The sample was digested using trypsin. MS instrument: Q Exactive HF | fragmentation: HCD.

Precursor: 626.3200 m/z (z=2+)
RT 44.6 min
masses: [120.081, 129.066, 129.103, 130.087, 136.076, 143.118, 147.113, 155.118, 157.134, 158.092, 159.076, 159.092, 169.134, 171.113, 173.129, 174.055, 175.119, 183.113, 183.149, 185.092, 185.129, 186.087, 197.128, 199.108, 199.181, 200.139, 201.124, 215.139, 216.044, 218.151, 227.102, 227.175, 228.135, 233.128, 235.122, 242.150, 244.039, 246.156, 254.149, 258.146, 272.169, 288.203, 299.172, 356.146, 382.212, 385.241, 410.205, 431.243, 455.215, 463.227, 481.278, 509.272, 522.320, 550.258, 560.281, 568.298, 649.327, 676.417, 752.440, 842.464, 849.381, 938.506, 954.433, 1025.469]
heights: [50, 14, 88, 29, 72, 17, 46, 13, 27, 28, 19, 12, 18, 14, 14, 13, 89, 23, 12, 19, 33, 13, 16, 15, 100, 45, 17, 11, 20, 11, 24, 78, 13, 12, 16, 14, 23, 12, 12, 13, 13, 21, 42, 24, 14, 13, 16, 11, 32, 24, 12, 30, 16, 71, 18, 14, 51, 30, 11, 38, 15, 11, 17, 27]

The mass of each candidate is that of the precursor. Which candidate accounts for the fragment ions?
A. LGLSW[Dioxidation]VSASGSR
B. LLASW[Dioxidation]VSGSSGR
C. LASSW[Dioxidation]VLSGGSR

B fits best. The matched b and y ions number 2 for A, 8 for B and 3 for C.

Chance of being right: 90%
Annotation:
y1-NH3+ 158.09
imm(W) 159.09
y1+ 175.12
a2+ 199.18
b2+ 227.18
b4+ 385.24
y5+ 463.23
y6+ 550.26
y7+ 649.33
y8-H2O+ 849.38
y9+ 954.43
y10+ 1025.47